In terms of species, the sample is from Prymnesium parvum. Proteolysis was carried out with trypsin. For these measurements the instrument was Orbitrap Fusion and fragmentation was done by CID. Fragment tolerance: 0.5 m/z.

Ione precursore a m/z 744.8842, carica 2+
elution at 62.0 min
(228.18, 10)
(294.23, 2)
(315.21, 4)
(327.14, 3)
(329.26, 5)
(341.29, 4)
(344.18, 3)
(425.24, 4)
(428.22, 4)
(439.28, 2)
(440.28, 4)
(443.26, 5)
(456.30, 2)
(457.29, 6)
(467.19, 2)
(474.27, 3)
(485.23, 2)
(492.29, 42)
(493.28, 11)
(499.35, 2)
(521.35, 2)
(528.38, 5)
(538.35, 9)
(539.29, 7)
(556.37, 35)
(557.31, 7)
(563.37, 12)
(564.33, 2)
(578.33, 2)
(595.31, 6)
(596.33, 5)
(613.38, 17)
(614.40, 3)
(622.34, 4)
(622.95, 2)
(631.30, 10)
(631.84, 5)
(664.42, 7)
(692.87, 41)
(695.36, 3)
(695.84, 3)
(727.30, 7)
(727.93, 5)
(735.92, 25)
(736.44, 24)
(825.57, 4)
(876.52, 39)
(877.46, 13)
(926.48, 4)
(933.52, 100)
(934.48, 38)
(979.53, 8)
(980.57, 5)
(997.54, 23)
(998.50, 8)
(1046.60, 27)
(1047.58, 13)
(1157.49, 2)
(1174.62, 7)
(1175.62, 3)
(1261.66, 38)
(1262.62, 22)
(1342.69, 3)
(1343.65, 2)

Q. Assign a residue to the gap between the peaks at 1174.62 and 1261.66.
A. Delta = 87.04; match: serine (S) (residue mass 87.03).

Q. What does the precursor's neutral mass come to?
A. 1487.754 Da, which is the difference m/z − 1.00728 multiplied by 2.

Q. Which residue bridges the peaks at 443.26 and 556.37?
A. The residue matching the gap of 113.11 is leucine or isoleucine (L/I), residue mass 113.08.

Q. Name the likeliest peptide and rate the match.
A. VQSQLGPDTAPTFK (confidence 0.99)

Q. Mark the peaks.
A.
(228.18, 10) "b2"
(294.23, 2) "y2"
(315.21, 4) "b3"
(327.14, 3) "unknown"
(329.26, 5) "unknown"
(341.29, 4) "unknown"
(344.18, 3) "unknown"
(425.24, 4) "b4-H2O"
(428.22, 4) "unknown"
(439.28, 2) "unknown"
(440.28, 4) "unknown"
(443.26, 5) "b4"
(456.30, 2) "unknown"
(457.29, 6) "unknown"
(467.19, 2) "y9++"
(474.27, 3) "y4-H2O"
(485.23, 2) "unknown"
(492.29, 42) "y4"
(493.28, 11) "y4 13C"
(499.35, 2) "unknown"
(521.35, 2) "unknown"
(528.38, 5) "a5"
(538.35, 9) "b5-H2O"
(539.29, 7) "unknown"
(556.37, 35) "b5"
(557.31, 7) "b5 13C"
(563.37, 12) "y5"
(564.33, 2) "y5 13C"
(578.33, 2) "unknown"
(595.31, 6) "b6-H2O"
(596.33, 5) "unknown"
(613.38, 17) "b6"
(614.40, 3) "b6 13C"
(622.34, 4) "unknown"
(622.95, 2) "unknown"
(631.30, 10) "y12++"
(631.84, 5) "unknown"
(664.42, 7) "y6"
(692.87, 41) "unknown"
(695.36, 3) "y13++"
(695.84, 3) "unknown"
(727.30, 7) "unknown"
(727.93, 5) "unknown"
(735.92, 25) "precursor-H2O++"
(736.44, 24) "unknown"
(825.57, 4) "b8"
(876.52, 39) "y8"
(877.46, 13) "y8 13C"
(926.48, 4) "b9"
(933.52, 100) "y9"
(934.48, 38) "y9 13C"
(979.53, 8) "b10-H2O"
(980.57, 5) "unknown"
(997.54, 23) "b10"
(998.50, 8) "b10 13C"
(1046.60, 27) "y10"
(1047.58, 13) "y10 13C"
(1157.49, 2) "unknown"
(1174.62, 7) "y11"
(1175.62, 3) "y11 13C"
(1261.66, 38) "y12"
(1262.62, 22) "y12 13C"
(1342.69, 3) "b13"
(1343.65, 2) "b13 13C"